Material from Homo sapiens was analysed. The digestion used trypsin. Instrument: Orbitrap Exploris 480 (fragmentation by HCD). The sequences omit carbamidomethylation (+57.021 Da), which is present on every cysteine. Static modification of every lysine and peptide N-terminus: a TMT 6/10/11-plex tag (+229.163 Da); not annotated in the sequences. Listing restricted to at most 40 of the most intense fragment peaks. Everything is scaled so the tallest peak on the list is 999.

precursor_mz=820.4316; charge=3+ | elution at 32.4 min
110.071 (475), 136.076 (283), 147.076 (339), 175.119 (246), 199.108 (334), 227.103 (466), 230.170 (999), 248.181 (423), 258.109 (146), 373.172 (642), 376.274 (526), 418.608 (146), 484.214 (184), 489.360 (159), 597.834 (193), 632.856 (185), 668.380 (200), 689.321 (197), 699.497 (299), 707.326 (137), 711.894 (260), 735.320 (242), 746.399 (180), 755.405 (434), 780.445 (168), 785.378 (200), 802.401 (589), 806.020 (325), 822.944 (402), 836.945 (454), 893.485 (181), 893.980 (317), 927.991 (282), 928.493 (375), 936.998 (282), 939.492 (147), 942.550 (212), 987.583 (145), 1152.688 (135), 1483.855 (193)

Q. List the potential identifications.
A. QSNNKYAASSYLSLTPEQ
P(correct): 0.99

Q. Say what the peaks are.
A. 230.170 = whole tag | 373.172 = y3 | 836.945 = b11 2+ | 755.405 = b10 2+ | 928.493 = b13-NH3 2+ | 147.076 = y1 | 893.980 = y14 2+ | 136.076 = imm Y | 936.998 = b13 2+ | 927.991 = b13-H2O 2+ | 711.894 = b9 2+ | 668.380 = b8 2+ | 632.856 = b7 2+ | 893.485 = b12 2+ | 746.399 = b10-H2O 2+ | 258.109 = y2-H2O

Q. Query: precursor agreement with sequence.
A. Calculation gives m/z 820.4321, hence an error of -0.6 ppm.

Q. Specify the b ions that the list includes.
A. b7, b8, b9, b10, b11, b12 and b13.